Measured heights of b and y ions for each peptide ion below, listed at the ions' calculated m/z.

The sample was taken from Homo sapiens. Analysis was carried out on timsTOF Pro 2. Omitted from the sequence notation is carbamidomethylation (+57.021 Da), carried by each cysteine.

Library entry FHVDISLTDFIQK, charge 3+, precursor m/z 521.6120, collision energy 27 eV
751.40 (1.00) (y6)
699.35 (0.50) (b6)
650.35 (0.43) (y5)
864.48 (0.33) (y7)
499.23 (0.31) (b4)
535.32 (0.29) (y4)
612.31 (0.22) (b5)
384.20 (0.21) (b3)
1175.57 (0.21) (b10)
388.26 (0.20) (y3)
376.20 (0.19) (y6++)
639.85 (0.17) (y11++)
275.17 (0.15) (y2)
812.43 (0.15) (b7)
1028.50 (0.15) (b9)
285.13 (0.10) (b2)
951.51 (0.05) (y8)
590.32 (0.04) (y10++)
708.38 (0.04) (y12++)

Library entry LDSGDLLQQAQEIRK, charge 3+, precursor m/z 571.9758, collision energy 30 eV
800.92 (1.00) (y14++)
557.32 (0.98) (y9++)
744.44 (0.93) (y6)
545.34 (0.92) (y4)
436.75 (0.87) (y7++)
1113.64 (0.85) (y9)
316.15 (0.78) (b3)
1000.55 (0.74) (y8)
613.86 (0.68) (y10++)
303.21 (0.66) (y2)
671.38 (0.65) (y11++)
743.40 (0.63) (y13++)
601.28 (0.54) (b6)
699.89 (0.50) (y12++)
488.20 (0.44) (b5)
872.49 (0.41) (y7)
673.40 (0.39) (y5)
373.17 (0.34) (b4)
416.30 (0.26) (y3)
1298.62 (0.25) (b12)

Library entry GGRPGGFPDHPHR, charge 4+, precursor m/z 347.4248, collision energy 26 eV
409.23 (1.00) (y3)
379.69 (0.76) (y6++)
425.23 (0.69) (b5)
331.16 (0.67) (y5++)
312.18 (0.63) (y2)
758.37 (0.63) (y6)
546.29 (0.58) (y4)
482.25 (0.42) (b6)
661.32 (0.22) (y5)